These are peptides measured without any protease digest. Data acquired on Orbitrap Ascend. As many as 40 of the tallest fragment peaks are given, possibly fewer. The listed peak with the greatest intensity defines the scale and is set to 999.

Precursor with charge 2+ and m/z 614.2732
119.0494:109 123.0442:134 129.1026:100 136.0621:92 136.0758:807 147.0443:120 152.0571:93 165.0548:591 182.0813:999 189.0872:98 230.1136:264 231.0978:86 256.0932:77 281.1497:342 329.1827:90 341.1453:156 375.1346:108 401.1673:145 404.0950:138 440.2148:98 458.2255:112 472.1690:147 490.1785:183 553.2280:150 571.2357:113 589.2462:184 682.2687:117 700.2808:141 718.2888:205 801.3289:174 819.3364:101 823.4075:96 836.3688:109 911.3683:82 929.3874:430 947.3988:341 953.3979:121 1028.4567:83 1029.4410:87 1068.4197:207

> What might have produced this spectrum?
- STDGEVETQVY - 0.99

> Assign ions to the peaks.
182.0813: y1+ | 281.1497: y2+ | 189.0872: b2+ | 490.1785: b5+ | 589.2462: b6+ | 718.2888: b7+ | 819.3364: b8+ | 947.3988: b9+ | 472.1690: b5-H2O+ | 571.2357: b6-H2O+ | 700.2808: b7-H2O+ | 801.3289: b8-H2O+ | 929.3874: b9-H2O+ | 1028.4567: b10-H2O+ | 1029.4410: b10-NH3+ | 230.1136: int(TQ) | 231.0978: int(ET) | 329.1827: int(TQV) | 401.1673: int(DGEV) | 458.2255: int(VETQ) | 136.0758: immonium Y

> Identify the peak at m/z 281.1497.
m/z 281.1497 is labelled y2+, which refers to the last 2 residues (VY), charge 1+.